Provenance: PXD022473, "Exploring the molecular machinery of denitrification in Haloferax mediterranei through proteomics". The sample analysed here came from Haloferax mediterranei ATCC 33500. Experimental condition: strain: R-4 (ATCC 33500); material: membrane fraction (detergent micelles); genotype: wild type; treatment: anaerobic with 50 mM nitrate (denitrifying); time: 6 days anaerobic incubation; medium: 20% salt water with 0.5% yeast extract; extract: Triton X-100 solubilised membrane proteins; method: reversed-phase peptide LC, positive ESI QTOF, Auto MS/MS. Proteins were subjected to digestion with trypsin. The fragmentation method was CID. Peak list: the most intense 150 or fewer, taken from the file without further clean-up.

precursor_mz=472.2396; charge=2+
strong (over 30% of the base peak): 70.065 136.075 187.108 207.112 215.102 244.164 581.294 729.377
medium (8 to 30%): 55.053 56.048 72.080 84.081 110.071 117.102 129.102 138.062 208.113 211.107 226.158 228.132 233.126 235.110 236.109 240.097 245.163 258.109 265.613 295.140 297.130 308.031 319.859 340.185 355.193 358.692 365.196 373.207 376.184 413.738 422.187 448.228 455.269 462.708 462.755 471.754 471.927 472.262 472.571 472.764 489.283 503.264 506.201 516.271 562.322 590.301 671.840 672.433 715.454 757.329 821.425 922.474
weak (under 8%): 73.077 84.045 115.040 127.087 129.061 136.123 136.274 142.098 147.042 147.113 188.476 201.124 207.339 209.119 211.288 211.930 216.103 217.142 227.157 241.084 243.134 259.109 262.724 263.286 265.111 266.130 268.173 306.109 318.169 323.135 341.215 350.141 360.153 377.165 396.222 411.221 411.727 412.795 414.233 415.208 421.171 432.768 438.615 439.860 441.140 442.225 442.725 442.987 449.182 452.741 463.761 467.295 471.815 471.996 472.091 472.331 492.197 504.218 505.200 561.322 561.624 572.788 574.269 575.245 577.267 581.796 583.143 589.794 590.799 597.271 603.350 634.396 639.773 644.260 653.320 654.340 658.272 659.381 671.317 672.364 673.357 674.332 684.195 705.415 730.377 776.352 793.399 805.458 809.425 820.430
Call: DVGGLEEPK - 98%
Modifications: none | Formula: C40H66N10O16 | Error: -1.2 ppm | Share of listed intensity explained: 26% | Bond coverage: 6 of 8 | Species: Haloferax mediterranei | Order not shown by the fragments: D1-V2, G4-L5
Assignments: [(70.07, "Imm-P"), (72.08, "Imm-V"), (84.05, "Imm-E-H2O"), (84.08, "Imm-K-NH3"), (129.10, "y1-H2O"), (147.11, "y1"), (187.11, "a2"), (215.10, "b2"), (216.10, "b2 13C"), (228.13, "int GGL"), (244.16, "y2"), (355.19, "y3-H2O"), (365.20, "y7++"), (373.21, "y3"), (414.23, "a5"), (442.23, "b5"), (654.34, "y6-H2O"), (672.36, "y6"), (729.38, "y7"), (730.38, "y7 13C")]